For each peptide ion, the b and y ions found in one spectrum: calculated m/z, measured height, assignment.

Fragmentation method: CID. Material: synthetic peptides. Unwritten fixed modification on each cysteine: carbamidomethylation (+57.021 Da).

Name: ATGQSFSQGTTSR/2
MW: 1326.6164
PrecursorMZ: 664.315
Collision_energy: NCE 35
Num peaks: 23
262.151 7 y2
358.172 11 b4
363.199 22 y3
445.204 8 b5
464.246 13 y4
485.733 3 y9^2
521.268 62 y5
549.762 7 y10^2
578.273 47 y11^2
592.273 13 b6
628.797 17 y12^2
649.326 30 y6
679.305 2 b7
736.358 100 y7
807.363 12 b8
864.385 3 b9
883.427 52 y8
965.432 6 b10
970.459 72 y9
1066.480 3 b11
1098.517 2 y10
1153.512 2 b12
1155.539 9 y11

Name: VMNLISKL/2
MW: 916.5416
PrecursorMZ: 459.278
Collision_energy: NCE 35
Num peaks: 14
132.102 3 y1
231.116 29 b2
260.197 14 y2
344.224 2 y6^2
345.159 20 b3
347.229 36 y3
393.731 44 b7^2
409.744 4 y7^2
571.327 40 b5
573.397 16 y5
658.359 20 b6
687.440 100 y6
786.454 45 b7
818.480 7 y7

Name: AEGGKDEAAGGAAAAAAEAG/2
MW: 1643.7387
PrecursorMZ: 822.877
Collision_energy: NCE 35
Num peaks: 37
258.108 2 b3
276.119 2 y3
347.156 4 y4
418.193 5 y5
443.225 3 b5
443.699 1 b10^2
489.230 7 y6
543.247 4 b13^2
558.252 7 b6
560.267 7 y7
578.765 7 b14^2
614.284 19 b15^2
631.305 8 y8
649.802 34 b16^2
685.321 28 b17^2
687.294 14 b7
694.326 3 y17^2
702.342 3 y9
722.837 26 y18^2
749.842 100 b18^2
758.332 25 b8
759.363 12 y10
785.361 46 b19^2
787.358 3 y19^2
829.369 12 b9
886.390 9 b10
887.422 13 y12
943.412 7 b11
958.459 9 y13
1014.449 27 b12
1085.486 23 b13
1087.501 3 y14
1156.523 33 b14
1227.560 29 b15
1298.597 25 b16
1369.634 13 b17
1444.666 1 y18